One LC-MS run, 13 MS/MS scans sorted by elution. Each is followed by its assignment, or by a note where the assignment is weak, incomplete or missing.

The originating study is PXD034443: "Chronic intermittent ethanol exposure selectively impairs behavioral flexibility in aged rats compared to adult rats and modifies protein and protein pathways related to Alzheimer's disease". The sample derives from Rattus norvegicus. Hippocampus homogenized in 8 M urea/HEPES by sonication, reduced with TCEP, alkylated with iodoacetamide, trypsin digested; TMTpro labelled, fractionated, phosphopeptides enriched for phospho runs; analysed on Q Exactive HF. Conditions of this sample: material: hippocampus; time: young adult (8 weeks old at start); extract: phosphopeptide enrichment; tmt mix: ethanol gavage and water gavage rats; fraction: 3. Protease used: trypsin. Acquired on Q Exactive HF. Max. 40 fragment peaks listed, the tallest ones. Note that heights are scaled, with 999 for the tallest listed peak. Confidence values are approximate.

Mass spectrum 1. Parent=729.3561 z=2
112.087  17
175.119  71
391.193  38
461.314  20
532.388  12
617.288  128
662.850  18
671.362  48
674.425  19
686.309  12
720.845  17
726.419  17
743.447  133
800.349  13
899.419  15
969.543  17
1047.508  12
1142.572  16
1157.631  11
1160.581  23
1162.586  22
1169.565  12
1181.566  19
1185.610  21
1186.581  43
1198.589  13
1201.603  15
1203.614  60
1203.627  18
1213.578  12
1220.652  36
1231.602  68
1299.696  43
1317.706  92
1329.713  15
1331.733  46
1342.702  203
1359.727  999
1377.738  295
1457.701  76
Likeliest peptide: (tmtpro)-RVNS(ph)PESER (prob. 99%)
Formula: C50[13C]7H98N17[15N]2O23P
Labelled peaks: R-NH3 immonium = 112.087, y1 = 175.119, y3 = 391.193, b1 = 461.314, a2 = 532.388, y5 = 617.288, b3 = 674.425, y6-H3PO4 = 686.309, parent-NH3++ = 720.845, b4-H3PO4 = 743.447, y7-H3PO4 = 800.349, y8-H3PO4 = 899.419, b6-H3PO4 = 969.543, b8-H3PO4 = 1185.610, parent = 1457.701

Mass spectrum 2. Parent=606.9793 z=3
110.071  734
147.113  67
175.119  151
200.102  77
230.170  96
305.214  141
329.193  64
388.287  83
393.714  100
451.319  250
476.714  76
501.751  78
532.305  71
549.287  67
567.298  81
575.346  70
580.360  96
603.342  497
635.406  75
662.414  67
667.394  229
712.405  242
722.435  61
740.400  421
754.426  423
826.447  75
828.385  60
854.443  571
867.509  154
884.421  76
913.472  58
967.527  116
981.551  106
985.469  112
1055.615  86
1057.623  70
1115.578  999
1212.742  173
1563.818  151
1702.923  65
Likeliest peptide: (tmtpro)-SAS(ph)AHNLSSEK(tmtpro) (prob. 55%); (tmtpro)-S(ph)ASAHNLSSEK(tmtpro) (prob. 40%)
Labelled peaks under the best match: H immonium = 110.071, cleaved tag = 305.214, y1 = 451.319, b6++ = 476.714, b3-H3PO4 = 532.305, y2 = 580.360, b4-H3PO4 = 603.342, y3 = 667.394, b5-H3PO4 = 740.400, y4 = 754.426, b6-H3PO4 = 854.443, y5 = 867.509, b7-H3PO4 = 967.527, y6 = 981.551

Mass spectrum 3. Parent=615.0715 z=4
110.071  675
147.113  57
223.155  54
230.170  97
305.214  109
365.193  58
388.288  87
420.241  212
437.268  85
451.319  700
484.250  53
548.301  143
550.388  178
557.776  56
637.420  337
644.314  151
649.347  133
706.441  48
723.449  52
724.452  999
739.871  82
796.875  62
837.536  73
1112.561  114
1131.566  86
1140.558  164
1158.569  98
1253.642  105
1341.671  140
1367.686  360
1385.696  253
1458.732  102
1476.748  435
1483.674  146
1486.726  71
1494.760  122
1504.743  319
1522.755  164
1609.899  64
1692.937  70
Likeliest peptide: (tmtpro)-DQTTS(ph)TTHINHISSVK(tmtpro) (prob. 45%); (tmtpro)-DQTTST(ph)THINHISSVK(tmtpro) (prob. 20%); (tmtpro)-DQTTSTT(ph)HINHISSVK(tmtpro) (prob. 15%); (tmtpro)-DQTT(ph)STTHINHISSVK(tmtpro) (prob. 15%)
Labelled peaks under the best match: H immonium = 110.071, cleaved tag = 305.214, int(HIN) = 365.193, b1 = 420.241, y1 = 451.319, b2 = 548.301, y2 = 550.388, y3 = 637.420, b3 = 649.347, y4-H2O = 706.441, y4 = 724.452, y5 = 837.536, b8-H3PO4 = 1158.569, b10-H3PO4 = 1385.696, b10 = 1483.674, b11-H3PO4 = 1522.755, y12-H3PO4 = 1609.899

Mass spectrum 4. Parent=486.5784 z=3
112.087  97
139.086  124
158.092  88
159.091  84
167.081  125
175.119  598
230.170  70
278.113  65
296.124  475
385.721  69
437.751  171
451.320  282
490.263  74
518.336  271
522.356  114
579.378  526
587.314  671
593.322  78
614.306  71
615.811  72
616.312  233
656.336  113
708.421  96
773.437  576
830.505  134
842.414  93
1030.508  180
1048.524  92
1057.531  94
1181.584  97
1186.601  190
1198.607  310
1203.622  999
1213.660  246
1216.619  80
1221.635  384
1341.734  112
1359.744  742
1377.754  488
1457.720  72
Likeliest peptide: (tmtpro)-GRWS(ph)PSLDR (prob. 99%)
Formula: C54[13C]7H98N17[15N]2O20P
Labelled peaks: R-NH3 immonium = 112.087, y1-NH3 = 158.092, W immonium = 159.091, y1 = 175.119, y4 = 490.263, b2 = 518.336, y5 = 587.314, b8-H3PO4++ = 593.322, y6-H3PO4 = 656.336, b4-H3PO4 = 773.437, y7-H3PO4 = 842.414, parent = 1457.720

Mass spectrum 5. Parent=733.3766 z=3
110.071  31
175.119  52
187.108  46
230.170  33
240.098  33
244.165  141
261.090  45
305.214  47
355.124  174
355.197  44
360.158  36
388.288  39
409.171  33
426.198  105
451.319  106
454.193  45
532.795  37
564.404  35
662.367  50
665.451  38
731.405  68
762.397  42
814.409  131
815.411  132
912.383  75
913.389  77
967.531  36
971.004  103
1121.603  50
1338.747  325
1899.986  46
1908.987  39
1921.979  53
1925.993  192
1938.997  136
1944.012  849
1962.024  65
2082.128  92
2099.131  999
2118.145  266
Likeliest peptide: (tmtpro)-S(ph)VSSDSLGPPRPALTSSR (prob. 20%); (tmtpro)-SVS(ph)SDSLGPPRPALTSSR (prob. 20%); (tmtpro)-SVSS(ph)DSLGPPRPALTSSR (prob. 15%); another sequence or form (prob. 45%)
Labelled peaks under the best match: y1 = 175.119, cleaved tag = 305.214, y10-NH3++ = 532.795, y7 = 731.405, b5-H3PO4 = 762.397, y16++ = 814.409, y9-NH3 = 967.531, y11-NH3 = 1121.603, y13 = 1338.747, b17-H3PO4 = 1925.993

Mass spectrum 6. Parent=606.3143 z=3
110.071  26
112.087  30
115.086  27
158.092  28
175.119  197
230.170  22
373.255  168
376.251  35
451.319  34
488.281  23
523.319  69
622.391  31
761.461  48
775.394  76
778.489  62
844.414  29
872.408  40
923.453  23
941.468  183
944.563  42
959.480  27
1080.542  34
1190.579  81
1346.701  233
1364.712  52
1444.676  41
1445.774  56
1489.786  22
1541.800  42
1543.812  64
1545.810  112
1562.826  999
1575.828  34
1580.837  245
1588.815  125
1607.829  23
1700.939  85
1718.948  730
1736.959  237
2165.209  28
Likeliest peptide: (tmtpro)-AFVRPS(ph)GTEDVVR (prob. 99%)
Formula: C70[13C]7H127N20[15N]2O26P
Labelled peaks: R-NH3 immonium = 112.087, y1-NH3 = 158.092, y1 = 175.119, y3 = 373.255, b1 = 376.251, y4 = 488.281, b2 = 523.319, b3 = 622.391, b4-NH3 = 761.461, y7 = 775.394, b4 = 778.489, y8-H3PO4 = 844.414, y9-H3PO4 = 941.468, b6-H3PO4 = 944.563, b10-H3PO4 = 1346.701, b10 = 1444.676, b11-H3PO4 = 1445.774

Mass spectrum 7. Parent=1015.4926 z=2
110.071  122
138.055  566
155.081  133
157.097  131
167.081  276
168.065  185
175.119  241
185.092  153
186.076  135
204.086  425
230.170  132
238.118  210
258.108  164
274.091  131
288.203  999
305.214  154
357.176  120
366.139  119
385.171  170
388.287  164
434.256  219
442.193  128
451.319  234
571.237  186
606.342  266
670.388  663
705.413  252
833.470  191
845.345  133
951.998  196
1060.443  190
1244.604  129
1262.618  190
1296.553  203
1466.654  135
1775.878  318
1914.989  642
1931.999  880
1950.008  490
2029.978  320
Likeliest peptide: (tmtpro)-ETAVQEGSSS(ph)PVADIR (prob. 65%); (tmtpro)-ETAVQEGSS(ph)SPVADIR (prob. 10%); (tmtpro)-ETAVQEGS(ph)SSPVADIR (prob. 10%)
Labelled peaks under the best match: y1 = 175.119, y2 = 288.203, cleaved tag = 305.214, int(VQE) = 357.176, b1 = 434.256, b3 = 606.342, y6 = 670.388, b4 = 705.413, b5 = 833.470, b10-H3PO4 = 1262.618, parent = 2029.978

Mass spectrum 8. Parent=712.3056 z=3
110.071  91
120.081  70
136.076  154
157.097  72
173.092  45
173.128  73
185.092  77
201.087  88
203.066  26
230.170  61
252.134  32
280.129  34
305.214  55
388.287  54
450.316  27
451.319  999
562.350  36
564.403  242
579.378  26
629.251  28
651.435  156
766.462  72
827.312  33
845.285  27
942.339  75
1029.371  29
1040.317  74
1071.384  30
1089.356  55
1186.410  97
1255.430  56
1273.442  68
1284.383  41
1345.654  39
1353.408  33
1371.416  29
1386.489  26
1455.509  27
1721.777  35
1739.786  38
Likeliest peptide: (ac)-ASPSC(cam)FHS(ph)EDEDSLK(tmtpro) (prob. 65%); (ac)-ASPS(ph)C(cam)FHSEDEDSLK(tmtpro) (prob. 25%); (ac)-AS(ph)PSC(cam)FHSEDEDSLK(tmtpro) (prob. 5%)
Labelled peaks under the best match: H immonium = 110.071, F immonium = 120.081, int(SP-CO) = 157.097, a2 = 173.092, int(SP) = 185.092, b2 = 201.087, int(DS) = 203.066, b3-H2O = 280.129, cleaved tag = 305.214, y1 = 451.319, y2 = 564.403, int(PSC(cam)FH) = 629.251, y3 = 651.435, y4 = 766.462, y9-H3PO4 = 1345.654, b12-H3PO4 = 1386.489, y12-H3PO4 = 1739.786

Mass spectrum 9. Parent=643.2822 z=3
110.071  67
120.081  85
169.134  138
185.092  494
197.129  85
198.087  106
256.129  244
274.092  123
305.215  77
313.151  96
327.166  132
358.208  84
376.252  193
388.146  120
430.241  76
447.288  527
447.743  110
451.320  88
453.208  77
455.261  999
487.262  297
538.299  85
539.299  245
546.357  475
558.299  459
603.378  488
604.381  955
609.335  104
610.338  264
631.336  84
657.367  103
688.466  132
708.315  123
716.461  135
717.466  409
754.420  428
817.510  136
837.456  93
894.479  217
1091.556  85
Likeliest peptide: (ac)-AAAGSAAVS(ph)GAGT(ph)PVAGPTGR (prob. 70%); (ac)-AAAGS(ph)AAVSGAGT(ph)PVAGPTGR (prob. 25%)
Labelled peaks under the best match: b2 = 185.092, b3 = 256.129, b4 = 313.151, int(AGPT) = 327.166, y4 = 430.241, y10-H3PO4++ = 447.743, b6-H2O = 453.208, y5 = 487.262, y6 = 558.299, y7 = 657.367, y8 = 754.420, y9-H3PO4 = 837.456, y10-H3PO4 = 894.479

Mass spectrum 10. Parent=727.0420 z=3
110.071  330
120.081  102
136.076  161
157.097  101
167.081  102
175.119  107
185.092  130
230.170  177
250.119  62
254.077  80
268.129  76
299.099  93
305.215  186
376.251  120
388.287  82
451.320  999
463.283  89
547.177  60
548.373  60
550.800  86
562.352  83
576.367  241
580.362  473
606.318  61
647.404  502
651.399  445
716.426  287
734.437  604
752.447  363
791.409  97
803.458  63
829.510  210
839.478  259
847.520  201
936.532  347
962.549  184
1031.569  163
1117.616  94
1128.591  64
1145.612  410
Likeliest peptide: (tmtpro)-ASLASLDS(ph)NPSTAEK(tmtpro) (prob. 99%)
Formula: C77[13C]14H154N19[15N]4O35P
Labelled peaks: int(PS-CO) = 157.097, int(PS-H2O) = 167.081, int(PS) = 185.092, cleaved tag = 305.215, b1 = 376.251, y1 = 451.320, b2 = 463.283, a3 = 548.373, y2-H2O = 562.352, b3 = 576.367, y2 = 580.362, b4 = 647.404, y3 = 651.399, b5-H2O = 716.426, b5 = 734.437, y4 = 752.447, b6-H2O = 829.510, y5 = 839.478, b6 = 847.520, y6 = 936.532, b7 = 962.549, b8-H3PO4 = 1031.569, b9-H3PO4 = 1145.612

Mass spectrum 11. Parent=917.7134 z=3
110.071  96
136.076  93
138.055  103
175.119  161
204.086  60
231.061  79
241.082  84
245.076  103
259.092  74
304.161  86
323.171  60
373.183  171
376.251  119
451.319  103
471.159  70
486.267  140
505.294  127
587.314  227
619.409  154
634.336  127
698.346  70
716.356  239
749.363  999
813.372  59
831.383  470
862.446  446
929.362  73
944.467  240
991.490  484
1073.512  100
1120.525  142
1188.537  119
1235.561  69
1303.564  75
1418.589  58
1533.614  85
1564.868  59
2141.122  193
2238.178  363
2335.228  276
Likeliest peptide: (tmtpro)-AEEDLEEDDDDELDETLS(ph)ER (prob. 99%)
Formula: C101[13C]7H169N24[15N]2O55P
Labelled peaks: y1 = 175.119, int(DD) = 231.061, int(EE-H2O) = 241.082, int(ED) = 245.076, int(EE) = 259.092, y2 = 304.161, y3-H3PO4 = 373.183, b1 = 376.251, y3 = 471.159, y4-H3PO4 = 486.267, b2 = 505.294, y5-H3PO4 = 587.314, b3 = 634.336, y6-H3PO4 = 716.356, b4 = 749.363, y7-H3PO4 = 831.383, b5 = 862.446, y7 = 929.362, y8-H3PO4 = 944.467, b6 = 991.490, y9-H3PO4 = 1073.512, b7 = 1120.525, y10-H3PO4 = 1188.537, b8 = 1235.561, y11-H3PO4 = 1303.564, y12-H3PO4 = 1418.589, y13-H3PO4 = 1533.614

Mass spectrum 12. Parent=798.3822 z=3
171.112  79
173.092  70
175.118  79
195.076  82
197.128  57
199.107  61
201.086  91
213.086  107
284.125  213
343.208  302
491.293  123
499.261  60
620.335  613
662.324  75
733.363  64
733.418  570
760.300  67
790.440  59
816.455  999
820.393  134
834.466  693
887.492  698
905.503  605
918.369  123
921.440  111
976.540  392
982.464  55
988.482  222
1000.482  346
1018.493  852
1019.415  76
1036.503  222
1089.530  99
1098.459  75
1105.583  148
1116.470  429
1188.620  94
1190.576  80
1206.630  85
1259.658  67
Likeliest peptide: (tmtpro)-WEITAAETAPTSAYSS(ph)PAR (prob. 85%); (tmtpro)-WEITAAETAPTSAYS(ph)SPAR (prob. 10%)
Formula: C96[13C]7H159N24[15N]2O37P
Labelled peaks under the best match: int(PT-CO) = 171.112, int(TA) = 173.092, y1 = 175.118, int(PT) = 199.107, int(AE) = 201.086, y3 = 343.208, b1 = 491.293, y5-H3PO4 = 499.261, b2 = 620.335, y6-H3PO4 = 662.324, y7-H3PO4 = 733.363, b3 = 733.418, y6 = 760.300, b4-H2O = 816.455, y8-H3PO4 = 820.393, b4 = 834.466, b5-H2O = 887.492, b5 = 905.503, y8 = 918.369, y9-H3PO4 = 921.440, b6 = 976.540, y10-H3PO4 = 1018.493, y9 = 1019.415, y11-H3PO4 = 1089.530, y10-H2O = 1098.459, b7 = 1105.583, y10 = 1116.470, b8-H2O = 1188.620, y12-H3PO4 = 1190.576, b8 = 1206.630, b9-H2O = 1259.658

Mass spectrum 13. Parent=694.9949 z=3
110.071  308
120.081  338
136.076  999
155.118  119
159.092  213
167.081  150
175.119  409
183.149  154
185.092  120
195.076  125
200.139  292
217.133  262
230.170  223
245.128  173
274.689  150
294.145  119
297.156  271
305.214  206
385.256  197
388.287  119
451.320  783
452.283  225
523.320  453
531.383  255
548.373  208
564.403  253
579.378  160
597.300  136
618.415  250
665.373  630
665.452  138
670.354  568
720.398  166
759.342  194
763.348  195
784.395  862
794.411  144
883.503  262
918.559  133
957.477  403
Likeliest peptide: (tmtpro)-FAM(ox)NPFYEPNS(ph)PIR (prob. 99%)
Formula: C86[13C]7H137N20[15N]2O28PS
Labelled peaks: F immonium = 120.081, Y immonium = 136.076, y1 = 175.119, int(PF-CO) = 217.133, int(PF) = 245.128, cleaved tag = 305.214, y3 = 385.256, b1 = 452.283, b2 = 523.320, y6-H3PO4 = 665.373, b3 = 670.354, b4-CH4SO = 720.398, y6 = 763.348, b4 = 784.395, y7-H3PO4 = 794.411, y8-H3PO4 = 957.477